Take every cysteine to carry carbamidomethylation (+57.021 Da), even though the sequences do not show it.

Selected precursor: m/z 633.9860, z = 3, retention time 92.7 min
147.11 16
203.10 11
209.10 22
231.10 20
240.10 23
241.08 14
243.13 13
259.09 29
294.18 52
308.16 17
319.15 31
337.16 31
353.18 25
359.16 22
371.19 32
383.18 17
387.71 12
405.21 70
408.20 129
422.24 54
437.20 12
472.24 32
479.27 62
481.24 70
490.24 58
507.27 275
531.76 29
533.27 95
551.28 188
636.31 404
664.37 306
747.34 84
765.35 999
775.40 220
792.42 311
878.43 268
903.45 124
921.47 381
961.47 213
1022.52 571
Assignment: HAQAVEELTEQLEQFK (confidence 99%)
PTMs: none | Monoisotopic mass: 1898.9374 Da | Precursor error: -0.6 ppm | Backbone bonds with an ion: 14 of 15 | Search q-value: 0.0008 | From protein: Myosin-11 (MYH11, P35749) | Residues: 1201-1216 | Stretches of unproven order: H1-A2
Fragment annotation: 147.11: y1+, 203.10: int TE-CO, 209.10: b2+, 231.10: int TE, 241.08: int EE-H2O, 243.13: int EL, 259.09: int EE, 294.18: y2+, 319.15: b3-H2O+, 337.16: b3+, 353.18: int EQL-H2O, 359.16: int TEQ, 371.19: int EQL, 383.18: b7++, 387.71: y6-H2O++, 405.21: y3-NH3+, 408.20: b4+, 422.24: y3+, 479.27: a5+, 481.24: b9-H2O++, 490.24: b9++, 507.27: b5+, 533.27: y4-H2O+, 551.28: y4+, 636.31: b6+, 664.37: y5+, 747.34: b7-H2O+, 765.35: b7+, 775.40: y6-NH3+, 792.42: y6+, 878.43: b8+, 903.45: y7-H2O+, 921.47: y7+, 961.47: b9-H2O+, 1022.52: y8+

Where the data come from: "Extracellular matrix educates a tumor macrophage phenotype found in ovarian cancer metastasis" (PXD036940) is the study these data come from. Species of origin: Homo sapiens. Sample conditions: clinical group: ovarian cancer metastasis; extract: ECM enrichment, urea solubilization, trypsin digest. Peptides were generated by digestion with trypsin. These spectra were measured on Q Exactive.